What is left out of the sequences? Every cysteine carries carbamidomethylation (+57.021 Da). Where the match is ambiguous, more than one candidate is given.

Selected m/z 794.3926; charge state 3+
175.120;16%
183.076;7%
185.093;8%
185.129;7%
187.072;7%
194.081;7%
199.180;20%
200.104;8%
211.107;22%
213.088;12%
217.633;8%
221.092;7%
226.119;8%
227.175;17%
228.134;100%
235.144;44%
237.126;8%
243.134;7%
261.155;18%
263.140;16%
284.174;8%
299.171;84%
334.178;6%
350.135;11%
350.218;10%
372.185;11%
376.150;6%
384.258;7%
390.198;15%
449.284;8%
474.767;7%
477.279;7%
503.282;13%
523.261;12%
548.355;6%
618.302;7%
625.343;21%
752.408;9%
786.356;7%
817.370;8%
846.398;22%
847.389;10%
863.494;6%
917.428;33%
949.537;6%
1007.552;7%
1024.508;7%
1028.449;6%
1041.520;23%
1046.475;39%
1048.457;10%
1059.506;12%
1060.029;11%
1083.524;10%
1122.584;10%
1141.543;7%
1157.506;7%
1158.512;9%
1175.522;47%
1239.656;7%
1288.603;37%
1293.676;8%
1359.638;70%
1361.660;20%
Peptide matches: {"VYACEVTHQ(deam)GLSSPVTKSFNR": 0.55}
Precursor neutral mass: 2380.156 Da
Ions assigned:
175.120;16% (y1+)
183.076;7% (?)
185.093;8% (?)
185.129;7% (?)
187.072;7% (?)
194.081;7% (?)
199.180;20% (?)
200.104;8% (?)
211.107;22% (?)
213.088;12% (?)
217.633;8% (?)
221.092;7% (?)
226.119;8% (?)
227.175;17% (?)
228.134;100% (?)
235.144;44% (a2+)
237.126;8% (?)
243.134;7% (?)
261.155;18% (?)
263.140;16% (b2+)
284.174;8% (?)
299.171;84% (?)
334.178;6% (b3+)
350.135;11% (?)
350.218;10% (?)
372.185;11% (?)
376.150;6% (?)
384.258;7% (?)
390.198;15% (?)
449.284;8% (?)
474.767;7% (y8++)
477.279;7% (?)
503.282;13% (?)
523.261;12% (y4+)
548.355;6% (?)
618.302;7% (?)
625.343;21% (?)
752.408;9% (y6+)
786.356;7% (?)
817.370;8% (?)
846.398;22% (?)
847.389;10% (?)
863.494;6% (?)
917.428;33% (?)
949.537;6% (?)
1007.552;7% (?)
1024.508;7% (y18++)
1028.449;6% (?)
1041.520;23% (?)
1046.475;39% (?)
1048.457;10% (?)
1059.506;12% (?)
1060.029;11% (y19++)
1083.524;10% (?)
1122.584;10% (y10+)
1141.543;7% (y20++)
1157.506;7% (?)
1158.512;9% (?)
1175.522;47% (?)
1239.656;7% (?)
1288.603;37% (?)
1293.676;8% (?)
1359.638;70% (?)
1361.660;20% (?)

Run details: Taxon: Homo sapiens. Conditions of this sample: material: wound fluid; clinical group: fingertip amputation wound; treatment: silicone finger cap. Peptides were produced with trypsin as the protease. The mass spectrometer was Q Exactive HF.